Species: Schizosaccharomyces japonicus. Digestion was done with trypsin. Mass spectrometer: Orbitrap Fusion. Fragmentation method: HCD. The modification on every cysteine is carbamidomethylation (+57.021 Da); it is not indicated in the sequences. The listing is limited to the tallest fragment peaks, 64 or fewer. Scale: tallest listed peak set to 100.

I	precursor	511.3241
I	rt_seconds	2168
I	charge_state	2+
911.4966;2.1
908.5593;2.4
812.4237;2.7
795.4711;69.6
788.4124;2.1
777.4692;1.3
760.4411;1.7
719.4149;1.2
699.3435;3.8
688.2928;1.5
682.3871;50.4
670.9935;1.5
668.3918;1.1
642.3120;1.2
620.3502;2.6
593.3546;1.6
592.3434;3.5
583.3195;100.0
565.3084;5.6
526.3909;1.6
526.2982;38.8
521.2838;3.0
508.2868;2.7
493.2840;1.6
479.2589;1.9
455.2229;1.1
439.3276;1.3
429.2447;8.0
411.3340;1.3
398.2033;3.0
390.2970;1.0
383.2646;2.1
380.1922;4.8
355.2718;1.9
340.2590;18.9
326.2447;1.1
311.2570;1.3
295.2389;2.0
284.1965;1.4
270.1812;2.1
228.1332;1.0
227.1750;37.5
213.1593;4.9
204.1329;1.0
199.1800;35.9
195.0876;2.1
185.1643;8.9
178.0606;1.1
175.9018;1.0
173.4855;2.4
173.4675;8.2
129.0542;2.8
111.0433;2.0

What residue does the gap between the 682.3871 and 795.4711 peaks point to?
The separation is 113.0840, consistent with leucine or isoleucine (L/I) at residue mass 113.0841.

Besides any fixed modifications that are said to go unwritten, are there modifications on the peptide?
The answer is no.

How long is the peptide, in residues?
11 residues long.

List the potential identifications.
{"LILVGPPGAGK": 0.99}

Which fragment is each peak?
y2	204.1329
y5	429.2447
y6	526.2982
y7	583.3195
y8	682.3871
y9	795.4711
y10	908.5593
b2	227.1750
b3	340.2590
b4	439.3276
a2	199.1800
a4	411.3340
int. LV-CO	185.1643
int. LV	213.1593
int. LVG	270.1812
int. ILV	326.2447
int. PPGAG	380.1922
int. ILVG	383.2646